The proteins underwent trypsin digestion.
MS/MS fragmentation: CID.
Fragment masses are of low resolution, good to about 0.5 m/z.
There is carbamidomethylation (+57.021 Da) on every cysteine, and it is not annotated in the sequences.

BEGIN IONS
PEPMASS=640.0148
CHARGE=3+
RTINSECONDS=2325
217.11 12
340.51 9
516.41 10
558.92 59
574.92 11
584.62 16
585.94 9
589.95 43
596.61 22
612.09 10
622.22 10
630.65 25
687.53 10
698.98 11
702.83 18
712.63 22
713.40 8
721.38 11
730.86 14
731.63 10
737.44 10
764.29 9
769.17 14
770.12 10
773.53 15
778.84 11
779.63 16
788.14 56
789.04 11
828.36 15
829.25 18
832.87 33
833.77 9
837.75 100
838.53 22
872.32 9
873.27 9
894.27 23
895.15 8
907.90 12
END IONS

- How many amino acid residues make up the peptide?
  The peptide has 16 residues.

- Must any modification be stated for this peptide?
  None.

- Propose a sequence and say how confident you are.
  MLVNSKEIVMKELLDR (99%)

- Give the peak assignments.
  837.75 -> y14^2+ | 558.92 -> y9^2+ or y14^3+ | 788.14 -> y13^2+ | 894.27 -> y15^2+ | 596.61 -> y15^3+ | 773.53 -> y6 | 730.86 -> y12^2+ | 217.11 -> a2 | 687.53 -> y11^2+ | 516.41 -> y4

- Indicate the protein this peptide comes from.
  Competence protein ComFB (comFB, P39146), residues 1 to 16.

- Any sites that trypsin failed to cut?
  2 left uncut: after K6 and K11.